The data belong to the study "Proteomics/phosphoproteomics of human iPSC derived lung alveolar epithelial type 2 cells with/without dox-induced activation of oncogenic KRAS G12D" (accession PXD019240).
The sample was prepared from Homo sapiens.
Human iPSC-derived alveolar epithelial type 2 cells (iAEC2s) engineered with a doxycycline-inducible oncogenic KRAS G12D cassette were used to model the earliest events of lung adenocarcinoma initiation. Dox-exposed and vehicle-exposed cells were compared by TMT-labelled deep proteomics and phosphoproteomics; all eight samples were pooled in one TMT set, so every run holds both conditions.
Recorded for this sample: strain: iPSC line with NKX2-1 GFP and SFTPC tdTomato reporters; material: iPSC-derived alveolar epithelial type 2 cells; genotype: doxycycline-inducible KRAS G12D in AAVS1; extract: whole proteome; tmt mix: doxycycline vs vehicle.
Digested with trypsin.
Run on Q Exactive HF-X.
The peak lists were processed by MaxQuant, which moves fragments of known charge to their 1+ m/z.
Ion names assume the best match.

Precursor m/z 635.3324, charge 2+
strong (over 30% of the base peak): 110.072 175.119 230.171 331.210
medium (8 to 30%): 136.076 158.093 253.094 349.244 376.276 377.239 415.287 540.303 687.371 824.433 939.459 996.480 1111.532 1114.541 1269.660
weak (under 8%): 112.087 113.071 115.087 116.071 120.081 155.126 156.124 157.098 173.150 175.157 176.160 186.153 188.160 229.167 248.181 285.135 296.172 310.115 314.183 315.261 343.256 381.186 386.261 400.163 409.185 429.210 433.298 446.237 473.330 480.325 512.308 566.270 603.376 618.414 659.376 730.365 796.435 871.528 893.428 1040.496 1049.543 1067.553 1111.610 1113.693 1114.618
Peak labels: 175.119 (y1), 331.210 (y3), 446.237 (y4), 730.365 (y6), 893.428 (y7), 377.239 (b1), 540.303 (b2), 687.371 (b3), 824.433 (b4), 939.459 (b5), 996.480 (b6), 158.093 (y1-NH3), 314.183 (y3-NH3), 429.210 (y4-NH3), 566.270 (y5-NH3), 349.244 (a1), 512.308 (a2), 659.376 (a3), 796.435 (a4), 1269.660 (precursor), 157.098 (GV internal), 253.094 (HD internal), 285.135 (FH internal), 310.115 (HDG internal), 400.163 (FHD internal), 409.185 (HDGV internal), 110.072 (immonium H), 112.087 (immonium R-NH3), 120.081 (immonium F), 136.076 (immonium Y), 230.171 (tag ion)
Leading candidate: [TMT6plex]-FYFHDGVR [99%]
Calculated monoisotopic mass: 1268.6505 Da | Precursor mass error: -0.2 ppm | Share of listed intensity explained: 74% | Cleavages seen: 7 of 7 | From protein: Importin-5 (IPO5, O00410) | Protein's organism: Homo sapiens | Stretches of unproven order: none